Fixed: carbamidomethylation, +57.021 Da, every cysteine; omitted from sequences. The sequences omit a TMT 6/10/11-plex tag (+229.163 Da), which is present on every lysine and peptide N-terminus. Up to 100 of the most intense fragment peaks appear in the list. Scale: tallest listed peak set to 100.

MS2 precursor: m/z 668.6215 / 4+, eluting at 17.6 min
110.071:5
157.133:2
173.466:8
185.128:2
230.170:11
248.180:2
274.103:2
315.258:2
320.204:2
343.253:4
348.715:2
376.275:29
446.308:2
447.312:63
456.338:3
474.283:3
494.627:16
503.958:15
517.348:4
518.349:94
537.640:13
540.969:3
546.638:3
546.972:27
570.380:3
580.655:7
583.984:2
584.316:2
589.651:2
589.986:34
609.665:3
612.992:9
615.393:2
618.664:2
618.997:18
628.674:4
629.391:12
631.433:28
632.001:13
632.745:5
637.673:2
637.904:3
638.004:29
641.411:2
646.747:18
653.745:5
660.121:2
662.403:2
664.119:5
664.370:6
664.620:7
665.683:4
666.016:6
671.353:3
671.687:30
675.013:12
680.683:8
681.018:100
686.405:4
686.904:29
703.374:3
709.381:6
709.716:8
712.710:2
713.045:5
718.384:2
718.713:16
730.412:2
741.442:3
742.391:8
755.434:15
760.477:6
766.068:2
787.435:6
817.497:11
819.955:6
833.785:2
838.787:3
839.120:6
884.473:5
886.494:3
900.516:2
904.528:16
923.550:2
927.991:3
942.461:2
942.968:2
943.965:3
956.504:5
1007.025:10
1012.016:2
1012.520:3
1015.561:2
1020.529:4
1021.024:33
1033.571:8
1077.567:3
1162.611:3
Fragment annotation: y1+ +K = 376.275; y2+ +A = 447.312; y3+ +A = 518.349; y4+ +I = 631.433; y5+ +E = 760.477; y6+ +G = 817.497; y7+ +S = 904.528; y8+ +E = 1033.571; y9+ +E = 1162.611; b1+ +L = 343.253; b2+ +I = 456.338; b3+ +N = 570.380; b4+ +C = 730.412; b5+ +G = 787.435; b6+ +L = 900.516; b7++ +K = 629.391; b8++ +D = 686.904; b9++ +H = 755.434; b9+++ = 503.958; b10++ +E = 819.955; b10+++ = 546.972; b11++ +E = 884.473; b11+++ = 589.986; b12++ +S = 927.991; b12+++ = 618.997; b13++ +G = 956.504; b13+++ = 638.004; b14++ +E = 1021.024; b14+++ = 681.018; b15++ +I = 1077.567; b15+++ = 718.713; b16+++ +A = 742.391; b17+++ +A = 766.068; y8-H2O+ = 1015.561; b14-H2O++ = 1012.016; b14-NH3++ = 1012.520; a1+ = 315.258; precursor-H2O++++ = 664.119; precursor-NH3++++ = 664.370; IA-CO internal = 157.133; IA internal = 185.128; ESG internal = 274.103; Imm-H = 110.071; cleaved tag = 230.170; precursor-NH3++++ 13C = 664.620
Best match: LINCGLKDHEESGEIAAK
Certainty: almost certain, 99%
Other possibilities: nothing close
Theoretical neutral mass: 2670.4619 Da
Bonds covered: 17 of 17
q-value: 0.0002
Observed mass: 2670.457 Da

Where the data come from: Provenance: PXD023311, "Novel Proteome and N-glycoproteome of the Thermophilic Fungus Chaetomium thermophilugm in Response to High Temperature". The sample originates from Thermochaetoides thermophila. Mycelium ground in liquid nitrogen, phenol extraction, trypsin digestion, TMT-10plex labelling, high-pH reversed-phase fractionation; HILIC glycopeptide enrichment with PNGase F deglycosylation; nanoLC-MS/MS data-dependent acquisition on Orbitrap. Proteins were proteolysed with trypsin. Peptides were fragmented with HCD and the spectra were recorded on Q Exactive Plus.